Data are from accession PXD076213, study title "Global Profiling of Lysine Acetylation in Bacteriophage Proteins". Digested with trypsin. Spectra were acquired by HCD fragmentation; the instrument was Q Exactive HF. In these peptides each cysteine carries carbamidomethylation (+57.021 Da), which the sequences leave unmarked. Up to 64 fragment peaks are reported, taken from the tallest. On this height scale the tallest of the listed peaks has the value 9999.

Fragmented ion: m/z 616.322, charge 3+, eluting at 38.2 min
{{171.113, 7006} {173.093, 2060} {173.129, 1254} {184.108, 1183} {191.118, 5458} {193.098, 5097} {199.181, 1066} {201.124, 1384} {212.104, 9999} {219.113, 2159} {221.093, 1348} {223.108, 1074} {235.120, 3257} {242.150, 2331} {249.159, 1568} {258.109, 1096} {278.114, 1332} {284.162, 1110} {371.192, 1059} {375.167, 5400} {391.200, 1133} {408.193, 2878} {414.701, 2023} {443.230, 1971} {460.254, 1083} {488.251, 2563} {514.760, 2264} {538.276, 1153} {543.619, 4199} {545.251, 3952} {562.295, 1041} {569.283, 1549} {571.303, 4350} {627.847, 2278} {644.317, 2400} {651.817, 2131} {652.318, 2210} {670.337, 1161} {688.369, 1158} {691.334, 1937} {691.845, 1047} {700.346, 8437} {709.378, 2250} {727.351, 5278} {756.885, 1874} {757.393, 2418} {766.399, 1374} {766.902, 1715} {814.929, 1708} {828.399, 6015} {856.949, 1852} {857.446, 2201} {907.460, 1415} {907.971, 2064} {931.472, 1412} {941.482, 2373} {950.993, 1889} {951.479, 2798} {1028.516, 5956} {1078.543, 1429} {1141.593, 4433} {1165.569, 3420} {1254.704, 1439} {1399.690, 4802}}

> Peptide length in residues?
Peptide length = 16 residues.

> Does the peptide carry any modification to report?
Negative.

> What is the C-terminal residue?
Arginine, symbol R.

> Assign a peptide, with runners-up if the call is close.
FAPNYILSLTGTHQER - 0.99

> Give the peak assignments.
- 191.118: a2
- 219.113: b2
- 375.167: internal-PNY
- 391.200: internal-NYI
- 414.701: y7(2+)
- 488.251: internal-PNYI
- 514.760: y9(2+)
- 543.619: y14(3+)
- 562.295: y10-H2O(2+)
- 569.283: y4
- 571.303: y10(2+)
- 627.847: y11(2+)
- 652.318: y5-H2O
- 670.337: y5
- 688.369: internal-PNYILS
- 709.378: y12(2+)
- 727.351: y6
- 757.393: y13-H2O(2+)
- 766.399: y13(2+)
- 766.902: y13(2+) 13C
- 814.929: y14(2+)
- 828.399: y7
- 941.482: y8
- 1028.516: y9
- 1141.593: y10